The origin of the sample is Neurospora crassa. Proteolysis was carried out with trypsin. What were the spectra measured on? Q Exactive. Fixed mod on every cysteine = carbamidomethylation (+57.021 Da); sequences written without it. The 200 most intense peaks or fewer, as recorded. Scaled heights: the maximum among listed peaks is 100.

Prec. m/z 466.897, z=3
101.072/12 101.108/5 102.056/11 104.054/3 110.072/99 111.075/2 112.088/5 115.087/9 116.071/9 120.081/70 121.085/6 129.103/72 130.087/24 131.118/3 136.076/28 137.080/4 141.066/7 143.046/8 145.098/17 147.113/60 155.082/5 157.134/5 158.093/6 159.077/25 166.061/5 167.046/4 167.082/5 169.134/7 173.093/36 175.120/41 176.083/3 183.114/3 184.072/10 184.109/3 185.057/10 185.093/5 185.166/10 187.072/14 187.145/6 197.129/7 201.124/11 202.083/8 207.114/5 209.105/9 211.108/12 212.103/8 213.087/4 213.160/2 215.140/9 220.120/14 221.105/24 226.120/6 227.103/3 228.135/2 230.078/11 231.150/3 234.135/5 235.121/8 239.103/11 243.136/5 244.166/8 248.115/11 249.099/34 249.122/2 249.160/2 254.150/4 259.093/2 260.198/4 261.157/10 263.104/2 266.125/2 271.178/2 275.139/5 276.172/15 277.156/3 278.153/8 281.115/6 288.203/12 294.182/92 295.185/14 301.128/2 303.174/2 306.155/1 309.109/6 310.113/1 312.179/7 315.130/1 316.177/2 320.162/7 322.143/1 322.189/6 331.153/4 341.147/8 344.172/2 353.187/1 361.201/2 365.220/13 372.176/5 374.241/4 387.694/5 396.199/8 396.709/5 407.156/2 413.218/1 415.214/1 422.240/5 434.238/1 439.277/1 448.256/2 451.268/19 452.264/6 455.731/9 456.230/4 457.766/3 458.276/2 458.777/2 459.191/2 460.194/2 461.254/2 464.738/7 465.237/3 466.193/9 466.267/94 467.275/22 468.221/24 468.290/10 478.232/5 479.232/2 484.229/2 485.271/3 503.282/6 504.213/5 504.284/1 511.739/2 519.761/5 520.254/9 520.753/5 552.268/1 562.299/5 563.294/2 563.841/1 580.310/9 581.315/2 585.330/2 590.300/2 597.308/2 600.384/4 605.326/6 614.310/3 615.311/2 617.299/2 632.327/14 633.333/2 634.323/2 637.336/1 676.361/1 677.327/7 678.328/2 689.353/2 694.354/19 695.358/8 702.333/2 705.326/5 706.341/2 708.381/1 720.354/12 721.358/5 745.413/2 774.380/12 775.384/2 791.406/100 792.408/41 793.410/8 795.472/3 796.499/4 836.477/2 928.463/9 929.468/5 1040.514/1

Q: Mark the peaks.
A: 175.120 -> y_1 +R, 288.203 -> y_2 +I, 451.268 -> y_3 +Y, 580.310 -> y_4 +E, 694.354 -> y_5 +N, 791.406 -> y_6 +P, 928.463 -> y_7 +H, 464.738 -> y_7^2, 230.078 -> b_2 +ND, 705.326 -> b_6, 158.093 -> y_1-17, 271.178 -> y_2-17, 434.238 -> y_3-17, 562.299 -> y_4-18, 677.327 -> y_5-17, 774.380 -> y_6-17, 387.694 -> y_6-17^2, 455.731 -> y_7-18^2, 519.761 -> y_8-18^2, 520.254 -> y_8-17^2, 202.083 -> a_2, 341.147 -> internal PNE, 407.156 -> internal NEY, 504.213 -> internal PNEY, 101.072 -> imm. Q, 102.056 -> imm. E, 110.072 -> imm. H, 112.088 -> imm. R-17, 136.076 -> imm. Y, 111.075 -> imm. H 13C, 137.080 -> imm. Y 13C, 456.230 -> y_7-18^2 13C, 465.237 -> y_7^2 13C, 520.753 -> y_8-17^2 13C, 581.315 -> y_4 13C, 678.328 -> y_5-17 13C, 695.358 -> y_5 13C, 775.384 -> y_6-17 13C, 792.408 -> y_6 13C, 793.410 -> y_6 13C2, 929.468 -> y_7 13C

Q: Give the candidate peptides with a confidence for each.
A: NDLQHPNEYIR
Chance of being right: 99%

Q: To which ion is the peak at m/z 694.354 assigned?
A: The peak at m/z 694.354 is assigned to y_5, which represents the last 5 residues (NEYIR), charge 1+.

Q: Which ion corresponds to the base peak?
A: At m/z 791.406 the ion is y_6, which denotes the last 6 residues (PNEYIR), charge 1+.

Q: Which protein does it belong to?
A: Coatomer subunit beta (NCU04404, Q7RZ70), residues 106 to 116.